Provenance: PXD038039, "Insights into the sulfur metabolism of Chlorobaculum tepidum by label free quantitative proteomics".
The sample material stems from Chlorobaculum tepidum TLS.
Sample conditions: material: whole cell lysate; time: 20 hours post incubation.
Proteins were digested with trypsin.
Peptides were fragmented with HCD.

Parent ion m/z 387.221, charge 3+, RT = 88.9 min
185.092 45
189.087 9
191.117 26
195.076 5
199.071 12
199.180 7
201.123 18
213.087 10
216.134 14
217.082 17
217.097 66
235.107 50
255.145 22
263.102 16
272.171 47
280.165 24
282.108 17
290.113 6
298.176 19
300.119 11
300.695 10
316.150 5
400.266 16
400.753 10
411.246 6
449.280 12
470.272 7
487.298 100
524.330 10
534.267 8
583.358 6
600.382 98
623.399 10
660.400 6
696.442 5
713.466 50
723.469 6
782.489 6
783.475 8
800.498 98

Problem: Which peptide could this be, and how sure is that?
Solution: FDPSLLSKPR
Assignment confidence: confident
Also possible: none close

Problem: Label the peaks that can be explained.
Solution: [(185.09, "int(PS)"), (201.12, "int(SL)"), (213.09, "int(DP)"), (216.13, "int(SK)"), (235.11, "a2"), (255.15, "y2-NH3"), (263.10, "b2"), (272.17, "y2"), (280.17, "int(PSL-H2O)"), (282.11, "int(DPS-H2O)"), (298.18, "int(PSL)"), (300.12, "int(DPS)"), (300.70, "y5++"), (400.27, "y3"), (400.75, "y7++"), (449.28, "y8++"), (470.27, "y4-NH3"), (487.30, "y4"), (583.36, "y5-NH3"), (600.38, "y5"), (696.44, "y6-NH3"), (713.47, "y6"), (782.49, "y7-H2O"), (783.48, "y7-NH3"), (800.50, "y7")]

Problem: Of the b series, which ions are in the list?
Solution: b2.